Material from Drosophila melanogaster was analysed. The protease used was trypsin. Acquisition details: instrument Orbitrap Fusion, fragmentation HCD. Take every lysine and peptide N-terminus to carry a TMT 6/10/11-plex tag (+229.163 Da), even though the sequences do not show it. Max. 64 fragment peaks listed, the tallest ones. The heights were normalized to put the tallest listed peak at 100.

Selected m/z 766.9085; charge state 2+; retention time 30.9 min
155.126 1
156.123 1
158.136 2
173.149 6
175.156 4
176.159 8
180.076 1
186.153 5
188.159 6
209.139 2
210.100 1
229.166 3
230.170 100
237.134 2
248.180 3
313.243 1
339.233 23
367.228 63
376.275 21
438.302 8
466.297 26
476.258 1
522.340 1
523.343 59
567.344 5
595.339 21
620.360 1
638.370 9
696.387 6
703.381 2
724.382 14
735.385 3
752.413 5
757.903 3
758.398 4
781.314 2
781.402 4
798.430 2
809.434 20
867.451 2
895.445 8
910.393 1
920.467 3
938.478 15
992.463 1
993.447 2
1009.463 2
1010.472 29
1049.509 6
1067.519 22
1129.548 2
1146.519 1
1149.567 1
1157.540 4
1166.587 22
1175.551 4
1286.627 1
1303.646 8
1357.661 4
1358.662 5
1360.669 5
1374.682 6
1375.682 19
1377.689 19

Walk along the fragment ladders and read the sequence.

The precursor m/z of 766.9085 at charge 2+ translates to a neutral mass of 1531.802 Da.

Here is the y series, read from the C-terminus and starting from water plus a proton (19.018):
y1 376.275: +357.257 = K(+229.16)
y2 523.343: +147.068 = F
y3 638.370: +115.027 = D
y4 752.413: +114.043 = N
y5 809.434: +57.021 = G
y6 938.478: +129.044 = E
y7 1067.519: +129.041 = E
y8 1166.587: +99.068 = V
Subtract the last y ion from the whole peptide (MH+): 366.22 = H with the terminal +229.16

b series, read from the N-terminus, beginning at a proton (1.007):
b1 367.228: +366.221 = H with the terminal +229.16
b2 466.297: +99.069 = V
b3 595.339: +129.042 = E
b4 724.382: +129.043 = E
b5 781.402: +57.020 = G
b6 895.445: +114.043 = N
b7 1010.472: +115.027 = D
b8 1157.540: +147.068 = F
Remaining mass between the last b ion and MH+ - H2O: 357.26 = K(+229.16)

Match: HVEEGNDFK, calculated mass 1531.804 Da.

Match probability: 99%
Ion assignments:
mz,ion
230.170,cleaved tag
339.233,a1
367.228,b1
376.275,y1
438.302,a2
466.297,b2
523.343,y2
567.344,a3
595.339,b3
620.360,y3-H2O
638.370,y3
696.387,a4
724.382,b4
735.385,y4-NH3
752.413,y4
757.903,precursor-H2O²⁺
758.398,precursor-NH3²⁺
781.402,b5
809.434,y5
867.451,a6
895.445,b6
920.467,y6-H2O
938.478,y6
992.463,b7-H2O
993.447,b7-NH3
1010.472,b7
1049.509,y7-H2O
1067.519,y7
1129.548,a8
1149.567,y8-NH3
1157.540,b8
1166.587,y8